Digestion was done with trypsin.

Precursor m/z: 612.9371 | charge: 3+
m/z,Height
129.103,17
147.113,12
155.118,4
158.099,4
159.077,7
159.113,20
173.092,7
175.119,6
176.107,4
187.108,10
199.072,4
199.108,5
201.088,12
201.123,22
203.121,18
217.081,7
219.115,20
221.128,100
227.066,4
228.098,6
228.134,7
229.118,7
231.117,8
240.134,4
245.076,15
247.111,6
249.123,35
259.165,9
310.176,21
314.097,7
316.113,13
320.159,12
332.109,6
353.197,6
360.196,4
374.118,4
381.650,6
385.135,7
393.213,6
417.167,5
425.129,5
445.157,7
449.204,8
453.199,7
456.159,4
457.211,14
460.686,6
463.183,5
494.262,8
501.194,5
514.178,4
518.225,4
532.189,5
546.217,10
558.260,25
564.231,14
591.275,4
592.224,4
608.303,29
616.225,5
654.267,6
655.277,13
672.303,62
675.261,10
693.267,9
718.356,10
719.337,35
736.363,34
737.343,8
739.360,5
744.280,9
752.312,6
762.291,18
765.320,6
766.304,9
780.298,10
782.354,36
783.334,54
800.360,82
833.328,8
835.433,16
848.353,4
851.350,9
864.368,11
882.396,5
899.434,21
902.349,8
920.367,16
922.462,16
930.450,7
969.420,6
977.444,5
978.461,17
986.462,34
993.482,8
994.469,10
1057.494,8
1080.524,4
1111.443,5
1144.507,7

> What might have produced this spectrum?
TFAEDESASVQNTM[+15.9949]YK
Confidence in the match: very high, 99%

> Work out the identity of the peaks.
- y1-H2O, 129.103
- y1, 147.113
- int SA, 159.077
- int SV-CO, 159.113
- int AE-CO, 173.092
- int SV, 187.108
- int ES-H2O, 199.072
- int AE, 201.088
- int ES, 217.081
- int FA, 219.115
- a2, 221.128
- int ED-H2O, 227.066
- int VQ, 228.134
- int ED, 245.076
- b2, 249.123
- y2, 310.176
- int DES-H2O, 314.097
- int AED, 316.113
- b3, 320.159
- int DES, 332.109
- int EDE, 374.118
- y3-CH4SO, 393.213
- int AEDE, 445.157
- b4, 449.204
- y3, 457.211
- int FAED, 463.183
- y4-CH4SO, 494.262
- b5-H2O, 546.217
- y4, 558.260
- b5, 564.231
- y5-CH4SO, 608.303
- y5-NH3, 655.277
- y5, 672.303
- b6-H2O, 675.261
- b6, 693.267
- y6-CH4SO, 736.363
- a7, 752.312
- b7-H2O, 762.291
- b7, 780.298
- y6-H2O, 782.354
- y6-NH3, 783.334
- y6, 800.360
- b8-H2O, 833.328
- y7-CH4SO, 835.433
- b8, 851.350
- y7-NH3, 882.396
- y7, 899.434
- b9-H2O, 920.367
- y8-CH4SO, 922.462
- y8, 986.462
- y9, 1057.494